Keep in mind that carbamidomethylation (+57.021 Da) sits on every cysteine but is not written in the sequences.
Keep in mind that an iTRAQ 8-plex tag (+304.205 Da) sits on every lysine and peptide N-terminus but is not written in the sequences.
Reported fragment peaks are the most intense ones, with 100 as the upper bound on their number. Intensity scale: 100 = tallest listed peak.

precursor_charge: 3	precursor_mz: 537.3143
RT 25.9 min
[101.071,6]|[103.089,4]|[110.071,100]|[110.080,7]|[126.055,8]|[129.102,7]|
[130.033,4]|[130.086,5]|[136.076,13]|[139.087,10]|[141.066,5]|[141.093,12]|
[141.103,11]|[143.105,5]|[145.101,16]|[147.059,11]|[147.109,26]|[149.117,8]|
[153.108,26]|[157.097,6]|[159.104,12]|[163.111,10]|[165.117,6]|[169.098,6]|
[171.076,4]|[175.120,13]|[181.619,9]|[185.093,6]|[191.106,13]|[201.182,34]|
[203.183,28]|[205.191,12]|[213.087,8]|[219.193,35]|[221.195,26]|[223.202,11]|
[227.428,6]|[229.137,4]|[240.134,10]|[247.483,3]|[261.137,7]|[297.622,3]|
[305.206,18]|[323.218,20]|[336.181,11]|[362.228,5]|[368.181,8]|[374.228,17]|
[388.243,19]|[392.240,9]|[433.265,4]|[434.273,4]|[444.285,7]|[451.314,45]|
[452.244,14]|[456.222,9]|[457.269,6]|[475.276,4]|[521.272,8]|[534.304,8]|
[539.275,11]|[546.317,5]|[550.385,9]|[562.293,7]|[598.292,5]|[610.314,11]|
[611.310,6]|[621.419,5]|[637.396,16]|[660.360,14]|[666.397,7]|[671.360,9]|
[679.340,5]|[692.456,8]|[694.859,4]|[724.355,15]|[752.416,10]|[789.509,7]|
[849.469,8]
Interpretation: SM[+15.9949]ANPPAAVK (prob. 0.90)
Molecular formula: C56[13C]14H120N18[15N]2O20S; Calculated monoisotopic mass: 1608.9119 Da; Error: +5.7 ppm; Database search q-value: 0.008; Neutral mass: 1608.921 Da
Peaks accounted for: 392.240: b1; 451.314: y1; 475.276: b2-CH4SO; 539.275: b2; 546.317: b3-CH4SO; 550.385: y2; 610.314: b3; 621.419: y3; 660.360: b4-CH4SO; 692.456: y4; 724.355: b4; 789.509: y5

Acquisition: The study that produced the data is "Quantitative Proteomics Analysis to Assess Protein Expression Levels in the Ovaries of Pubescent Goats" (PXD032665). Sample organism: Capra hircus. Sample conditions: strain: Anhui white goat; material: ovary; itraq mix: prepubertal and pubertal ovaries. Digested with trypsin. Instrument = Q Exactive HF.